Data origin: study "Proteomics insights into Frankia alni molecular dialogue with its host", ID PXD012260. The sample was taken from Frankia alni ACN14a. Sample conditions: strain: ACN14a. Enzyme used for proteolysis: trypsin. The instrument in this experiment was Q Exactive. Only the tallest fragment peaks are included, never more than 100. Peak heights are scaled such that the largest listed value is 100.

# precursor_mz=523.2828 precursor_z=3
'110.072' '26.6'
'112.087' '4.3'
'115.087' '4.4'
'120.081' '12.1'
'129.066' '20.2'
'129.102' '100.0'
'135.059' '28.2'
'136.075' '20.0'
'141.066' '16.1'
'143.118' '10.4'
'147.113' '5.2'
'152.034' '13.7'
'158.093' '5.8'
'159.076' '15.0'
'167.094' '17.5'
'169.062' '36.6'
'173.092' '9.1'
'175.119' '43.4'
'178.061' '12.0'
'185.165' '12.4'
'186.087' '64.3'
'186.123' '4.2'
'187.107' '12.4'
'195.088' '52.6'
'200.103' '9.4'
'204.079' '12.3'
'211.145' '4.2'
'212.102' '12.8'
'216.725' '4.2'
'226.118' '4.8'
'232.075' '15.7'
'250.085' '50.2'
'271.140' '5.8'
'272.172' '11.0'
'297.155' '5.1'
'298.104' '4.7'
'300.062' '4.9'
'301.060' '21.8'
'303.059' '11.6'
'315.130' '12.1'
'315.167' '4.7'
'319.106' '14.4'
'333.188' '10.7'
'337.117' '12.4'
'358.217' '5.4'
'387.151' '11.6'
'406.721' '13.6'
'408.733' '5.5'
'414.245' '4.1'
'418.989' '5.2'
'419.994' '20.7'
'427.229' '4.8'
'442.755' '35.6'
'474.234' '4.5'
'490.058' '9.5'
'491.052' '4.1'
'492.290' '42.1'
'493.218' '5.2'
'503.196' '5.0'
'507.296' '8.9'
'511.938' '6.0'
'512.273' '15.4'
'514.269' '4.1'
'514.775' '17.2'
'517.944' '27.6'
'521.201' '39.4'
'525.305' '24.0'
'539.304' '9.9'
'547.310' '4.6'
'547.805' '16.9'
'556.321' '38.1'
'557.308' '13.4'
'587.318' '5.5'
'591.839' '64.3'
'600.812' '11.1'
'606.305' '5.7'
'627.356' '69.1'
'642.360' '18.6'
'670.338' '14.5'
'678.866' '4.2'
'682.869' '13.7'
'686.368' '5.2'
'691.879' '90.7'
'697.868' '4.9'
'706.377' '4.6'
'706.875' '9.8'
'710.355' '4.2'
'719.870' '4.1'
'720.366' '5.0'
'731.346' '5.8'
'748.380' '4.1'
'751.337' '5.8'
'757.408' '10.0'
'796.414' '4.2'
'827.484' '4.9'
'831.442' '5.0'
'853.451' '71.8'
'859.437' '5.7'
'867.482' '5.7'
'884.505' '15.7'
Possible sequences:
#1 GQEAAQVGSAAAVRPR (near certain, 99%)
Monoisotopic mass: 1566.8227 Da
Error: +2.5 ppm
Bond coverage: 9 of 15
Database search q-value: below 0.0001
Protein match: 2-oxoisovalerate dehydrogenase subunit alpha (FRAAL4280, Q0RHV1)
Residues: 71-86
Protein's organism: Frankia alni
Peaks accounted for:
691.879  y14++
627.356  y13++
186.087  b2
591.839  y12++
175.119  y1
492.290  y10++
556.321  y11++
169.062  b2-NH3
442.755  y9++
547.805  y11-NH3++
884.505  y9
682.869  y14-H2O++
315.130  b3
272.172  y2
158.093  a2
271.140  AAQ internal
867.482  y9-NH3
827.484  y8
315.167  VGSA internal
298.104  b3-NH3
547.310  y11-H2O++
112.087  immonium R-NH3
414.245  y8++